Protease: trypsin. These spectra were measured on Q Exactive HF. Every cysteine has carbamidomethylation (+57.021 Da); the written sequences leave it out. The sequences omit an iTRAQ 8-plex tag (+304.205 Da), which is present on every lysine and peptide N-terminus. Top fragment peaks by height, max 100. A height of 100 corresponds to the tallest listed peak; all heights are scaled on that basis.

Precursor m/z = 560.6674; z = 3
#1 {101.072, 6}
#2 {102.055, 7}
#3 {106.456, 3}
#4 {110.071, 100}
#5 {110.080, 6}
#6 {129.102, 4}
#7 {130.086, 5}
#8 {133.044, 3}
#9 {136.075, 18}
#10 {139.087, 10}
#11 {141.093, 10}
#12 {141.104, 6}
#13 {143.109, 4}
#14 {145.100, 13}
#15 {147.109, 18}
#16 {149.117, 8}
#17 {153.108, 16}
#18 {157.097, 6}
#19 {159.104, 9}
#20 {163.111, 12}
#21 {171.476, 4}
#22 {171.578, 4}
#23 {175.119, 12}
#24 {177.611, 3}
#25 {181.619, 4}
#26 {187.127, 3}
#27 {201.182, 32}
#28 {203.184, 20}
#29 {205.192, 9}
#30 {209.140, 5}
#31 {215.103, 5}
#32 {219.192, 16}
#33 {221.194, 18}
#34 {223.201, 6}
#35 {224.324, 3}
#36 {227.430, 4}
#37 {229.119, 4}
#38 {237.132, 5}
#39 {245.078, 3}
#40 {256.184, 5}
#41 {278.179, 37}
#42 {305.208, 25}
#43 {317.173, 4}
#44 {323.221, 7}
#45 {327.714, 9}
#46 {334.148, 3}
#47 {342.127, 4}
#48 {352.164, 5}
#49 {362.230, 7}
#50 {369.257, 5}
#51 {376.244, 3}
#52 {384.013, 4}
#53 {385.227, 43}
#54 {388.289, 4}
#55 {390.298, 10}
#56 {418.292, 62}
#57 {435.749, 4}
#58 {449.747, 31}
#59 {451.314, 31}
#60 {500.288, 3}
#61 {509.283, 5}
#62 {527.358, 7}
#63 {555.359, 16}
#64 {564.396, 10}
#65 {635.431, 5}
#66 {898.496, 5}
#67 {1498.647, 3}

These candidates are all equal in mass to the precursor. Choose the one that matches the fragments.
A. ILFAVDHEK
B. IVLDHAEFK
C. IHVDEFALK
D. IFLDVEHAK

C, namely IHVDEFALK. The counts of b and y ions that match are 2 for A, 2 for B, 10 for C and 2 for D.

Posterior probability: 99%
Assignments: imm H at 110.071 | b1 at 418.292 | b4 2+ at 385.227 | b2 2+ at 278.179 | y1 at 451.314 | b5 2+ at 449.747 | cleaved tag at 305.208 | b2 at 555.359 | a1 at 390.298 | y2 at 564.396 | b3 2+ at 327.714 | imm E at 102.055 | a2 at 527.358 | y3 at 635.431 | b5 at 898.496 | internal VD at 215.103 | internal HV at 237.132